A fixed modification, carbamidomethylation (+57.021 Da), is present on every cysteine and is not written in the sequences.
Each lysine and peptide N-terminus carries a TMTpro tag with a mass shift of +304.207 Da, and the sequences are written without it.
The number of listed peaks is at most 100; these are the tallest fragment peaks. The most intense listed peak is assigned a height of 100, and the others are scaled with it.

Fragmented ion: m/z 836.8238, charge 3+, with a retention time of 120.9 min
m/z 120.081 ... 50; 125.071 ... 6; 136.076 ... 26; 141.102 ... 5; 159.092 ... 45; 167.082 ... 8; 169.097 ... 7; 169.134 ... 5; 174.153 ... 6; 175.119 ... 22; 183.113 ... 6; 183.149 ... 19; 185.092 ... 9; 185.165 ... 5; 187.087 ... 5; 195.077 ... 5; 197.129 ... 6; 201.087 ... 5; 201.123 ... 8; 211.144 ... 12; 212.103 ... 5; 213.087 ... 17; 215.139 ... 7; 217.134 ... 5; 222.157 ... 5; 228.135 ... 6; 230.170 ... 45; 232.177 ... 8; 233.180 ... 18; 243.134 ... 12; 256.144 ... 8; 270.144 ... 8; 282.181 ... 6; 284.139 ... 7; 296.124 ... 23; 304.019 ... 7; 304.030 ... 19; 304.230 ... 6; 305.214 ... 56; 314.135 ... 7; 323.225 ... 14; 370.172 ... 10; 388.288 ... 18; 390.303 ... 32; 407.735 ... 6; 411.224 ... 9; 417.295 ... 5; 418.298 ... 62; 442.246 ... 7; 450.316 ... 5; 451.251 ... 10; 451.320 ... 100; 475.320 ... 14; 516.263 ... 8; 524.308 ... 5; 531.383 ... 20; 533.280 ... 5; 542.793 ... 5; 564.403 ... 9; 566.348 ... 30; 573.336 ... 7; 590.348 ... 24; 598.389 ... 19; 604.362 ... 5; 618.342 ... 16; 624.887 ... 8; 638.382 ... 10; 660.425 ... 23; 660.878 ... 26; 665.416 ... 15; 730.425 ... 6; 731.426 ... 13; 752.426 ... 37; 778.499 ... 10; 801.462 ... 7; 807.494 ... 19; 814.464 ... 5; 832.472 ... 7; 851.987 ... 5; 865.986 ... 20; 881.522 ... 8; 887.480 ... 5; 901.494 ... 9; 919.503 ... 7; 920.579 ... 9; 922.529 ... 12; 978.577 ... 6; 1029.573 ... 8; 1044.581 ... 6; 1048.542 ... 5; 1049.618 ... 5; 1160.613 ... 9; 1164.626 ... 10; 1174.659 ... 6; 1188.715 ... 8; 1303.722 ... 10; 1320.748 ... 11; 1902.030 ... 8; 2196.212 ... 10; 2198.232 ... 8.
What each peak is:
- y1, 451.320
- b1, 418.298
- tag ion, 305.214
- imm(F), 120.081
- a1, 390.303
- y2, 566.348
- b8(2+), 660.878
- b3, 660.425
- b12(2+), 865.986
- b2, 531.383
- b4, 807.494
- y3, 665.416
- b13(2+), 922.529
- b8, 1320.748
- y4, 778.499
- internal PLAE, 411.224
- b5, 920.579
- b15(2+), 1029.573
- y8, 1188.715
- b11(2+), 801.462
- y10(2+), 730.425
- internal PLA, 282.181
- y6, 978.577
- b6, 1049.618
- internal PLAEL, 524.308
Sequence: LIEFLERDPLAELVDK, probability 99%
Calculated monoisotopic mass: 2507.4496 Da; Precursor mass error: -0.0 ppm; Share of listed intensity explained: 41%; Bond coverage: 13 of 15; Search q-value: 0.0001; Precursor neutral mass: 2507.450 Da; Residues the ladder does not order: R7-D8, P9-L10

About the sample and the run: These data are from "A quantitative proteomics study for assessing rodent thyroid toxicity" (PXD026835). Source species: Rattus norvegicus. The sample: strain: Wistar (RjHan:WI), male; material: liver; fraction: 2. Digestion enzyme: trypsin. Acquired on Q Exactive HF with HCD.